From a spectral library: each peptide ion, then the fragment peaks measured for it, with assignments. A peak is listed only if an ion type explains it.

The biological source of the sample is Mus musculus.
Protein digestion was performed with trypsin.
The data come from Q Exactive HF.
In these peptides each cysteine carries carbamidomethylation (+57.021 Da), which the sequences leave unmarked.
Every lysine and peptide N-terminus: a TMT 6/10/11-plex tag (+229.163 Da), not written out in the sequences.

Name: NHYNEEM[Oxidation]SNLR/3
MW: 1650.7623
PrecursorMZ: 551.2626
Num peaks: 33
102.056 26 imm E
110.072 242 imm H
136.076 999 imm Y
158.093 29 y1-NH3+
175.120 129 y1+
202.083 13 SN internal
230.171 183 cleaved tag
241.140 121 b2++
271.177 25 y2-NH3+
278.115 26 YN internal
288.204 15 y2+
316.220 50 a1+
322.672 70 b3++
344.214 321 b1+
371.180 16 b4-NH3++
379.693 127 b4++
385.220 30 y3-NH3+
402.246 35 y3+
435.704 14 b5-NH3++
444.216 52 b5++
453.278 165 a2+
464.245 54 b2-NH3+
481.273 468 b2+
489.278 93 y4+
500.223 31 b6-NH3++
508.735 13 b6++
572.317 144 y5-CH4SO+
616.342 14 a3+
644.338 44 b3+
701.359 94 y6-CH4SO+
758.377 13 b4+
830.404 76 y7-CH4SO+
944.448 80 y8-CH4SO+
Confidence in the match: 0.99

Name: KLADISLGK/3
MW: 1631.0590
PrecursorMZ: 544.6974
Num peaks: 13
230.171 718 cleaved tag
294.218 104 b1++
350.761 44 b2++
376.276 112 y1+
386.278 107 b3++
433.298 259 y2+
443.793 999 b4++
500.335 55 b5++
546.382 130 y3+
633.414 210 y4+
746.501 53 y5+
861.524 43 y6+
886.574 102 b4+
Confidence in the match: 0.99